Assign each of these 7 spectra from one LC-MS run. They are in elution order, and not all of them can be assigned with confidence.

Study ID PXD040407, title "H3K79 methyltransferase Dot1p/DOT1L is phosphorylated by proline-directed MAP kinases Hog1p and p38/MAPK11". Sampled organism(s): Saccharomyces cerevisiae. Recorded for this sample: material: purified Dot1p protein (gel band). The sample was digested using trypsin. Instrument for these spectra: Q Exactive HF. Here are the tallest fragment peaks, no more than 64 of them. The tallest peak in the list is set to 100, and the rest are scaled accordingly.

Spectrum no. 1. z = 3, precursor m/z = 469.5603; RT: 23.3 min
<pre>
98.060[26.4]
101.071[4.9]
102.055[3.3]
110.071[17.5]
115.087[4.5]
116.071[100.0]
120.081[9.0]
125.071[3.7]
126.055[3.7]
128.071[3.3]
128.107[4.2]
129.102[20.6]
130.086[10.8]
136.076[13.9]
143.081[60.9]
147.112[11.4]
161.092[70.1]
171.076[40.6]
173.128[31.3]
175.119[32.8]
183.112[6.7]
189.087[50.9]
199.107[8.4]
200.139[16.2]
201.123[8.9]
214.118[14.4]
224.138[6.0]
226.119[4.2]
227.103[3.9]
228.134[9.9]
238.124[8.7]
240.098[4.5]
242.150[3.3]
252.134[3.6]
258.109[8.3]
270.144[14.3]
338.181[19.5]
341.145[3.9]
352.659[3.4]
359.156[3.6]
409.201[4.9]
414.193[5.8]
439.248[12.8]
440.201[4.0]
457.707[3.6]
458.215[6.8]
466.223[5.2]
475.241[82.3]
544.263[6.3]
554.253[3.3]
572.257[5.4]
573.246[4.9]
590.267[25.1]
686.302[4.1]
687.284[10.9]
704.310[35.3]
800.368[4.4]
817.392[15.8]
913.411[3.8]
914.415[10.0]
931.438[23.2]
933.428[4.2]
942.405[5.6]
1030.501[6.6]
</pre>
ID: STSTVNLNN(deam)HYR
ID confidence: almost certain
Peak identities: H immonium at 110.071 | Y immonium at 136.076 | a2 at 161.092 | b2-H2O at 171.076 | internal-TV-CO at 173.128 | y1 at 175.119 | internal-TV-H2O at 183.112 | b2 at 189.087 | internal-NL-CO at 200.139 | internal-TV at 201.123 | internal-VN at 214.118 | internal-NL at 228.134 | y3++ at 238.124 | b3-H2O at 258.109 | y2 at 338.181 | y5++ at 352.659 | b4-H2O at 359.156 | y6++ at 409.201 | y7-NH3++ at 457.707 | y3-NH3 at 458.215 | y7++ at 466.223 | y3 at 475.241 | b6-H2O at 572.257 | b6-NH3 at 573.246 | b6 at 590.267 | y5-NH3 at 687.284 | y5 at 704.310 | b8-NH3 at 800.368 | b8 at 817.392 | b9-H2O at 914.415 | y7 at 931.438 | y8 at 1030.501

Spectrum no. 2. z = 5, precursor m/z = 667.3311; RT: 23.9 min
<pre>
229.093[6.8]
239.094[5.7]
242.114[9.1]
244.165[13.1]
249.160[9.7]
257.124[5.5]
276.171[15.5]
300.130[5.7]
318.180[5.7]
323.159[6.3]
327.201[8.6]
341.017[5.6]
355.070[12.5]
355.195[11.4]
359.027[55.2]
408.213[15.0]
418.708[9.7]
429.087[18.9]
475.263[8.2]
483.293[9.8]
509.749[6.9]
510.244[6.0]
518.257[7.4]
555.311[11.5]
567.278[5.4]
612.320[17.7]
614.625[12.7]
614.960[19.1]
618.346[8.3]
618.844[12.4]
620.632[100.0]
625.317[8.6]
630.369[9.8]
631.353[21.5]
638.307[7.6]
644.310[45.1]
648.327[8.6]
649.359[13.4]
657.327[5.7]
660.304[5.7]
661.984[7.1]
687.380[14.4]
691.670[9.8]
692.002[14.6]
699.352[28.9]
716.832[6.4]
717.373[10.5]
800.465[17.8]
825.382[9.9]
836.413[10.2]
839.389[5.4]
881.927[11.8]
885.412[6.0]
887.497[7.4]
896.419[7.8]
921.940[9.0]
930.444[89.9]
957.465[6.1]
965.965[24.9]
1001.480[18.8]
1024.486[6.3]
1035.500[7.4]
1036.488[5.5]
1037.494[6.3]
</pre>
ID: GLFKPSGISGSNNAAAPSSRPGQDQAHSHQTAR selected as M+1
ID confidence: highly likely
Peak identities: internal-NN at 229.093 | internal-PSG at 242.114 | internal-NAA at 257.124 | internal-FK at 276.171 | internal-NNA at 300.130 | b3 at 318.180 | internal-PSGI at 355.195 | y7++ at 418.708 | y4 at 475.263 | y9-NH3++ at 509.749 | y9++ at 518.257 | y5 at 612.320 | y17+++ at 620.632 | y18+++ at 644.310 | b14-NH3++ at 657.327 | b7 at 687.380 | y20+++ at 691.670 | y20+++ iso1 at 692.002 | y6 at 699.352 | y13++ at 716.832 | b8 at 800.465 | y7 at 836.413 | y16++ at 881.927 | b9 at 887.497 | y17-NH3++ at 921.940 | y17++ at 930.444 | y18++ at 965.965 | y19++ at 1001.480 | y9 at 1035.500

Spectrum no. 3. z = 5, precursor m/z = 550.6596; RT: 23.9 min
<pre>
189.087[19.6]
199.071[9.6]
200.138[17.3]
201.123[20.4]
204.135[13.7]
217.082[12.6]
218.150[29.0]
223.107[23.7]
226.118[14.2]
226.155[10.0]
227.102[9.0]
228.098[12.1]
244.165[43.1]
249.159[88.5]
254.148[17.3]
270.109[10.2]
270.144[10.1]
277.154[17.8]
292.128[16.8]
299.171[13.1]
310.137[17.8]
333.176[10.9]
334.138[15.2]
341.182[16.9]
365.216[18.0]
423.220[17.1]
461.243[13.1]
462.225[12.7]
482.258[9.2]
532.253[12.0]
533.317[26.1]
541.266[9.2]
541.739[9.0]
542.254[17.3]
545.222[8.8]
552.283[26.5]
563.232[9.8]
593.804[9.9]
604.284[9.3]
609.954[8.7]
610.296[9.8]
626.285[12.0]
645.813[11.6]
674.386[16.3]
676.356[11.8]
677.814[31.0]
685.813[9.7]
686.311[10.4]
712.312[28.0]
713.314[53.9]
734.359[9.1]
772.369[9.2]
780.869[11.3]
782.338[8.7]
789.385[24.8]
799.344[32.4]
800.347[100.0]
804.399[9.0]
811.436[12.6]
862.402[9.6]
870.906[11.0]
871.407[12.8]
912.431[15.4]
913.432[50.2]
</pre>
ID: STDTASLSSASYNNYHTHHTAANLGK selected as M+1
ID confidence: highly likely
Peak identities: b2 at 189.087 | y2 at 204.135 | b6-H2O at 545.222 | b6 at 563.232 | y11++ at 593.804 | y16+++ at 609.954 | y7 at 674.386 | y14-NH3++ at 780.869 | y14++ at 789.385 | y8 at 811.436 | y15-NH3++ at 862.402 | y15++ at 870.906 | y15++ iso1 at 871.407

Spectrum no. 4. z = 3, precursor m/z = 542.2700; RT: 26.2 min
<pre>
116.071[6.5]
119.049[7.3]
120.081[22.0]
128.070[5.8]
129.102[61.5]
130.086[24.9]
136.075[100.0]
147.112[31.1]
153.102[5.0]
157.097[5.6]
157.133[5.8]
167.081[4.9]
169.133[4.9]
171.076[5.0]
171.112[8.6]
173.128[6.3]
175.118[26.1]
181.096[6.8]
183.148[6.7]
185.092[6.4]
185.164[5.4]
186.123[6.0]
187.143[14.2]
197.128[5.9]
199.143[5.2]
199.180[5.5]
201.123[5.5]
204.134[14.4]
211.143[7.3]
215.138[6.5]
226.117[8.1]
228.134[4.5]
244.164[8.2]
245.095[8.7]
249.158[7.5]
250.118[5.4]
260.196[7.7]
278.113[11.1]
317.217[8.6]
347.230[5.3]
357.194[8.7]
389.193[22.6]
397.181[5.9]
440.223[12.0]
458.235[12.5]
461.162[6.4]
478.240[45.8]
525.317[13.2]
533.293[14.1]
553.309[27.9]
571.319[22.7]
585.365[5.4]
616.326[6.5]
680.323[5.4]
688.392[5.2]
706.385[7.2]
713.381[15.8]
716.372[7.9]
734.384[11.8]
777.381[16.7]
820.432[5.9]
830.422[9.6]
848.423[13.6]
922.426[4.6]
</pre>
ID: (ac)-RSTAIYNPM(ox)SEIGK
ID confidence: more likely than not
Peak identities: y1-H2O at 129.102 | y1-NH3 at 130.086 | Y immonium at 136.075 | y1 at 147.112 | internal-IG at 171.112 | y2-H2O at 186.123 | y2 at 204.134 | internal-PM(ox) at 245.095 | internal-YN-CO at 250.118 | internal-YN at 278.113 | y3 at 317.217 | y7-CH4SO++ at 357.194 | y7++ at 389.193 | b4-H2O at 440.223 | b4 at 458.235 | y5 at 533.293 | b5-H2O at 553.309 | b5 at 571.319 | y6-CH4SO at 616.326 | y6 at 680.323 | a6 at 706.385 | y7-CH4SO at 713.381 | b6-H2O at 716.372 | b6 at 734.384 | y7 at 777.381 | a7 at 820.432 | b7 at 848.423

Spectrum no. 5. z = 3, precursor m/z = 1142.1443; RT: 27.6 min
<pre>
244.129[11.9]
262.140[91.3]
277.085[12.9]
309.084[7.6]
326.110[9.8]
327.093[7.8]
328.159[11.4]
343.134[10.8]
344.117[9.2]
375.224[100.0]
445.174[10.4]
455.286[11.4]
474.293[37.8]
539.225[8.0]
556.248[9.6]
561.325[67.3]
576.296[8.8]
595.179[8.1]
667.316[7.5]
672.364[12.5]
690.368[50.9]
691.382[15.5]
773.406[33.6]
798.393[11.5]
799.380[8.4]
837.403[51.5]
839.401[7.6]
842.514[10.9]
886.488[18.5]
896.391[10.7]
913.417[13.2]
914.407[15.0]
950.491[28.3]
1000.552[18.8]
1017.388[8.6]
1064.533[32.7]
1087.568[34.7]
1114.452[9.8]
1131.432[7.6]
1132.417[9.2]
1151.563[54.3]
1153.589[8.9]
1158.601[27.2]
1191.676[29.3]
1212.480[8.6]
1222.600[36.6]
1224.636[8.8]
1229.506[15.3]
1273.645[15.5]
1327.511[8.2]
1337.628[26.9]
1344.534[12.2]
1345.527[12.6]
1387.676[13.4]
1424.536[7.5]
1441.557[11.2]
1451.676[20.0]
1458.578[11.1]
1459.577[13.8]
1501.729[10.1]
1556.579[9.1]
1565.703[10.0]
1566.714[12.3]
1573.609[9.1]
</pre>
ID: NVNNNKNDSNDDNN(deam)GNNNNDASNLM(ox)ESVLDK selected as M+1
ID confidence: more likely than not
Other contenders: NVNNNKNDSNDDN(deam)NGNNNNDASNLM(ox)ESVLDK selected as M+1 - less likely
Peak identities for the leading candidate: y2-H2O at 244.129 | y2 at 262.140 | internal-M(ox)E at 277.085 | b3 at 328.159 | internal-NNN at 343.134 | y3 at 375.224 | y4 at 474.293 | b5-NH3 at 539.225 | b5 at 556.248 | y5 at 561.325 | y10++ at 576.296 | b6-NH3 at 667.316 | y6-H2O at 672.364 | y6 at 690.368 | y7-CH4SO at 773.406 | b7 at 798.393 | y7 at 837.403 | y8-CH4SO at 886.488 | b8-NH3 at 896.391 | b8 at 913.417 | y8 at 950.491 | y9 at 1064.533 | y10-CH4SO at 1087.568 | y10 at 1151.563 | y11-CH4SO at 1158.601 | y22++ at 1212.480 | y11 at 1222.600 | b11 at 1229.506 | b12-NH3 at 1327.511 | y12 at 1337.628 | b12 at 1344.534 | b12 iso1 at 1345.527 | y13-CH4SO at 1387.676 | b13-NH3 at 1441.557 | y13 at 1451.676 | b13 at 1458.578 | b13 iso1 at 1459.577 | b14-NH3 at 1556.579 | y14 at 1565.703 | y14 iso1 at 1566.714 | b14 at 1573.609

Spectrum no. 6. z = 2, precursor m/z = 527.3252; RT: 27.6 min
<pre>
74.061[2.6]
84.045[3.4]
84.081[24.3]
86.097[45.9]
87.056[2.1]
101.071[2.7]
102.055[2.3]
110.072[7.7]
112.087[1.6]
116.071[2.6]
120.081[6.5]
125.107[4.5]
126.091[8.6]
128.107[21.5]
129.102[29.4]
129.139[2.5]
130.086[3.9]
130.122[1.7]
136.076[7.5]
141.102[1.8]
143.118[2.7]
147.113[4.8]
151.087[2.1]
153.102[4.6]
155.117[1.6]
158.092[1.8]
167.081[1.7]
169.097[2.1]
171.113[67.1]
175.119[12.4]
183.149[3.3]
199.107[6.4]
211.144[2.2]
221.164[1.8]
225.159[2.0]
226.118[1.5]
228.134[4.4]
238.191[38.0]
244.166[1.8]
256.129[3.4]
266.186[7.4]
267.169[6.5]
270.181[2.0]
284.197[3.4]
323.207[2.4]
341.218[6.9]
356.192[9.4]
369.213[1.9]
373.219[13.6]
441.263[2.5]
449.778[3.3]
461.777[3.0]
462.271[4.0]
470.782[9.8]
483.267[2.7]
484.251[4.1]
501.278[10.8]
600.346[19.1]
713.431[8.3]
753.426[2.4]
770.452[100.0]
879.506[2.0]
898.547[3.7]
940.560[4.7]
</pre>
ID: (ac)-IKGLVQPTR
ID confidence: highly likely
Peak identities: T immonium at 74.061 | Q-NH3 immonium at 84.045 | K-NH3 immonium at 84.081 | L/I immonium at 86.097 | Q immonium at 101.071 | R-NH3 immonium at 112.087 | a1 at 128.107 | internal-GL-CO at 143.118 | y1-NH3 at 158.092 | internal-GL at 171.113 | y1 at 175.119 | internal-PT at 199.107 | internal-QP at 226.118 | internal-VQ at 228.134 | b2-H2O at 266.186 | b2-NH3 at 267.169 | internal-GLV at 270.181 | b2 at 284.197 | b3-H2O at 323.207 | b3 at 341.218 | y3-NH3 at 356.192 | y3 at 373.219 | y8-NH3++ at 441.263 | y8++ at 449.778 | y4-H2O at 483.267 | y4-NH3 at 484.251 | y4 at 501.278 | y5 at 600.346 | y6 at 713.431 | y7-NH3 at 753.426 | y7 at 770.452 | y8 at 898.547

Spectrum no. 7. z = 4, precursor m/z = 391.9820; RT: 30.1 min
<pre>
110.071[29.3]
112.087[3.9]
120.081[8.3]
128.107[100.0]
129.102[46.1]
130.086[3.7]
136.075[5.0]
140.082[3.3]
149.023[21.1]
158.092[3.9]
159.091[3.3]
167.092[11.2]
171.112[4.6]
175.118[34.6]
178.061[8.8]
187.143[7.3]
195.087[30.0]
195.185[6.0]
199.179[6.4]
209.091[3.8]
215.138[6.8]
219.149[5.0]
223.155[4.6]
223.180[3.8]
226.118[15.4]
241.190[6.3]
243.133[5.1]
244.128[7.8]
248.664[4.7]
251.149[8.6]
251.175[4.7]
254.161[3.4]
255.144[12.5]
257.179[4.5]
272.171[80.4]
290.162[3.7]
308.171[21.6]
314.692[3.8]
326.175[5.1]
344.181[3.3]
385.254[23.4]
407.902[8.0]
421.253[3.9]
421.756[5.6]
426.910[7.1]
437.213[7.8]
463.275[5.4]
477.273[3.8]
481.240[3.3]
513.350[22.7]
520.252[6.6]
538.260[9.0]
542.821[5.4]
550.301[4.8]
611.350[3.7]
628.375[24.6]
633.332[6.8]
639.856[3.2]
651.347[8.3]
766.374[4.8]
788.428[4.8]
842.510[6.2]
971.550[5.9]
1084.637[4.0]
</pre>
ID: IIDHLETIDKIPR selected as M+2
ID confidence: highly likely
Peak identities: H immonium at 110.071 | R-NH3 immonium at 112.087 | y1-NH3 at 158.092 | y1 at 175.118 | a2 at 199.179 | y4-NH3++ at 248.664 | y2-H2O at 254.161 | y2-NH3 at 255.144 | y4++ at 257.179 | y2 at 272.171 | y5++ at 314.692 | internal-LET at 344.181 | y3 at 385.254 | y10+++ at 407.902 | y7++ at 421.756 | y8-H2O++ at 477.273 | internal-HLET at 481.240 | y4 at 513.350 | y9++ at 542.821 | y10++ at 611.350 | y5 at 628.375 | y7 at 842.510 | y8 at 971.550 | y9 at 1084.637